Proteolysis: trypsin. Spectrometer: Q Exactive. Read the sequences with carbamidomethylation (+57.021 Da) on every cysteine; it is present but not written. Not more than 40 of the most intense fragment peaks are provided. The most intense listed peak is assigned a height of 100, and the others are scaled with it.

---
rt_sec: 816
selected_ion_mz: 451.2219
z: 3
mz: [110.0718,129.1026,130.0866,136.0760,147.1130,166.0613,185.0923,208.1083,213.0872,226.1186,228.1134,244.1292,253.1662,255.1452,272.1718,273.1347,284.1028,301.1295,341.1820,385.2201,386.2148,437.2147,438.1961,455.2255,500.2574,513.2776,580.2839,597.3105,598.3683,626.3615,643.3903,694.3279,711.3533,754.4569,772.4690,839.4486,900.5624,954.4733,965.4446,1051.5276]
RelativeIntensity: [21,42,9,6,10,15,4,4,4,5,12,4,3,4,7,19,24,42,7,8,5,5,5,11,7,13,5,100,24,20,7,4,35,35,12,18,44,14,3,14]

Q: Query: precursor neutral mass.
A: M = (m/z − 1.00728) × 3 = 1350.644 Da.

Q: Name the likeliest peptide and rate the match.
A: YHPDKNPNNPR
Match probability: 99%
Lower-ranked matches: nothing close

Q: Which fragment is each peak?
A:
272.1718 → y2
386.2148 → y3
500.2574 → y4
597.3105 → y5
711.3533 → y6
839.4486 → y7
954.4733 → y8
1051.5276 → y9
301.1295 → b2
255.1452 → y2-17
580.2839 → y5-17
694.3279 → y6-17
273.1347 → a2
185.0923 → int. PD-28
213.0872 → int. PD
244.1292 → int. DK
341.1820 → int. PDK
455.2255 → int. PDKN
110.0718 → imm(H)
136.0760 → imm(Y)

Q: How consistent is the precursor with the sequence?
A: The error is +0.7 ppm relative to the theoretical m/z of 451.2216.

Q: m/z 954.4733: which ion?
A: m/z 954.4733 corresponds to y8, i.e. the last 8 residues (DKNPNNPR), charge 1+.

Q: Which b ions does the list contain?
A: b2.